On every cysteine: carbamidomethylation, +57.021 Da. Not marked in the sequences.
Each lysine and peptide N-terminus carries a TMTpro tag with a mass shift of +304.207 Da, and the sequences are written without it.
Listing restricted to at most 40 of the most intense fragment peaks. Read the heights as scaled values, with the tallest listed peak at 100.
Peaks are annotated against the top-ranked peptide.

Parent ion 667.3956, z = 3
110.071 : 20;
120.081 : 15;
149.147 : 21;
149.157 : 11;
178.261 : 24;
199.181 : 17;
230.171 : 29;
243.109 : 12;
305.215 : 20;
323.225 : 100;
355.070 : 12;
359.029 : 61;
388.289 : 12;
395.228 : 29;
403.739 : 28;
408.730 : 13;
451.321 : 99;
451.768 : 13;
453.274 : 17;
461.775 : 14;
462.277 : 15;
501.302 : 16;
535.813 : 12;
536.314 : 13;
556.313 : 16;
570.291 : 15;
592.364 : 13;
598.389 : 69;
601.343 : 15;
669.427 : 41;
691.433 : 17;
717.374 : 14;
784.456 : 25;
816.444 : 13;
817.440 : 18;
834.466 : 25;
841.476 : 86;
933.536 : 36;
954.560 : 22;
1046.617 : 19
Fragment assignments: y1+ = 451.321; y2+ = 598.389; y3+ = 669.427; y4+ = 784.456; y5+ = 841.476; y6+ = 954.560; b5+ = 834.466; b6+ = 933.536; b7+ = 1046.617; b5-NH3+ = 817.440; immonium F = 120.081; cleaved tag = 305.215
Best hit: NQSSLVLIGDAFK (prob. 0.99)
Modified residues: only the fixed ones
Formula: C78[13C]14H152N18[15N]4O26
Precursor mass error: +2.5 ppm
Share of listed intensity explained: 44%
Taxon: Mus musculus

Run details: Sample from Mus musculus. The study asks how mutant CHCHD10 drives metabolic rewiring and the mitochondrial integrated stress response in the heart before bioenergetic failure. Heart tissue from CHCHD10 knock-in mutant mice and wild-type controls was profiled by proteomics. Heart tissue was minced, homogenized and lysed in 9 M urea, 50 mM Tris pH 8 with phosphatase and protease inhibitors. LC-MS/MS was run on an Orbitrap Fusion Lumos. Digestion protease: trypsin. How were the spectra acquired? On Orbitrap Fusion Lumos, using HCD.